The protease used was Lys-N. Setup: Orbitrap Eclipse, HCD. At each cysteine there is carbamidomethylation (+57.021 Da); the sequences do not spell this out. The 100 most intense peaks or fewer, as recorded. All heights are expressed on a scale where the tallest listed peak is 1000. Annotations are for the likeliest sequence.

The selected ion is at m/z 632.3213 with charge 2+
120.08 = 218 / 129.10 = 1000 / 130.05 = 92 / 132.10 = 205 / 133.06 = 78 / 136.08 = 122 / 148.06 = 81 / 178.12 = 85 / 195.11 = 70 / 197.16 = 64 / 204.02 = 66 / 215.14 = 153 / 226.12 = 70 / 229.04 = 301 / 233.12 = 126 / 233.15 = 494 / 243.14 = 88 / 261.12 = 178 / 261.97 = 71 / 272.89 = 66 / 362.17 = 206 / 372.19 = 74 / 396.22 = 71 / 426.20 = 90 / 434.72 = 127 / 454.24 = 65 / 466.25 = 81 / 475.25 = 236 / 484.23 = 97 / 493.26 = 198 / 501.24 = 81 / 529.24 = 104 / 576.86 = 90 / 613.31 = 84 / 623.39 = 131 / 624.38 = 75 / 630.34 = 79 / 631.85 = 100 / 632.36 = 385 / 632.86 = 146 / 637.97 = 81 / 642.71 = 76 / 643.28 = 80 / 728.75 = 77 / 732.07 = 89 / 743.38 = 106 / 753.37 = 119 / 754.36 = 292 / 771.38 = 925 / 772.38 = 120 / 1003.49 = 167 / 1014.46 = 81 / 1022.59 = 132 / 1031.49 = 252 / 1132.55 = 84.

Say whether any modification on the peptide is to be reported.
Modifications to report: none.

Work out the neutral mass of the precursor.
The expression (m/z − 1.00728) × 2 evaluates to 1262.628 Da.

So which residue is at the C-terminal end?
Residue: leucine or isoleucine (L/I).

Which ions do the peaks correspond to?
b7 = 771.38; y2 = 233.15; b7-NH3 = 754.36; b9 = 1031.49; y4-H2O = 475.25; int. PYT = 362.17; y1 = 132.10; y4 = 493.26; int. PY = 261.12; y9-H2O = 1003.49; y2-H2O = 215.14; b8 2+ = 434.72; Imm-Y = 136.08; b7 13C = 772.38; y6 = 753.37; a7 = 743.38; int. PNGPY = 529.24; b8-NH3 2+ = 426.20; b2 = 243.14; b10 = 1132.55; b9-NH3 = 1014.46; y3 = 396.22; b2-NH3 = 226.12; b4 = 454.24

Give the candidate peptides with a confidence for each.
KNPNGPYPYTL 99%

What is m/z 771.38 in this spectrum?
For m/z 771.38, the assignment is b7: the first 7 residues (KNPNGPY), charge 1+.